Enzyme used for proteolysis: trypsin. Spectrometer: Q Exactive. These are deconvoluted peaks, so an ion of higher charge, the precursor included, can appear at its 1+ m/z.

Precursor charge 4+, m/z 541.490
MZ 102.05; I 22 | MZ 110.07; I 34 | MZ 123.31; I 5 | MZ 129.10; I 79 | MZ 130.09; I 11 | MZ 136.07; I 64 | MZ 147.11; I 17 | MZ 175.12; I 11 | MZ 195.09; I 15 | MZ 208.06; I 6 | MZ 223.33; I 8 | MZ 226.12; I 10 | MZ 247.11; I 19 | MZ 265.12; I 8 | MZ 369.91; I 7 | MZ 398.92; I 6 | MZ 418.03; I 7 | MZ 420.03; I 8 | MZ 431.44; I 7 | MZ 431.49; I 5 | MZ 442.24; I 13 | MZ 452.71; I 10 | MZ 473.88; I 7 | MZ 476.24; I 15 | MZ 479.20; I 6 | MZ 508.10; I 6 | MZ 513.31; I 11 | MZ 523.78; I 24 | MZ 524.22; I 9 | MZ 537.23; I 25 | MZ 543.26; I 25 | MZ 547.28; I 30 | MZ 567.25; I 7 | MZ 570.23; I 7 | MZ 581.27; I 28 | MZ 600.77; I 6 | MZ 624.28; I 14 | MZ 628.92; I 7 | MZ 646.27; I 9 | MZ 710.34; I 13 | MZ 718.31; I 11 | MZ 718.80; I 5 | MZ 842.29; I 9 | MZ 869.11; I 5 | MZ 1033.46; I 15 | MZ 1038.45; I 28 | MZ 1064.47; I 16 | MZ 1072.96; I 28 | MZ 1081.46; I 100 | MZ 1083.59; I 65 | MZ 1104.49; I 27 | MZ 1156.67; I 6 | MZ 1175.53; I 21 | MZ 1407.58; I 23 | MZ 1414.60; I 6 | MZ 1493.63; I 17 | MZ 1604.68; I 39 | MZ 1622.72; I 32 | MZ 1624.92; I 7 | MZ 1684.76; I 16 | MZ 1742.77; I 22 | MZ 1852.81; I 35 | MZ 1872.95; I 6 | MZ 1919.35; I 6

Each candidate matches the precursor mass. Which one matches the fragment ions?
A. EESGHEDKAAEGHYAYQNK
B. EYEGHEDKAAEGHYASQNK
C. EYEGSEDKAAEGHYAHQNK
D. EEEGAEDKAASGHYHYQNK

Answer: B (EYEGHEDKAAEGHYASQNK).

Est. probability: 0.99
Fragment assignments:
ion	m/z
a(1)+	102.05
Imm-H	110.07
y(1)-H2O+	129.10
y(1)-NH3+	130.09
Imm-Y	136.07
y(1)+	147.11
a(2)+	265.12
y(8)++	452.71
y(4)+	476.24
p-NH3++++	537.23
y(5)+	547.28
y(16)+++	581.27
y(17)+++	624.28
y(6)+	710.34
b(7)-H2O+	842.29
y(9)+	1033.46
y(10)+	1104.49
y(11)+	1175.53
y(15)+	1684.76
y(17)-H2O+	1852.81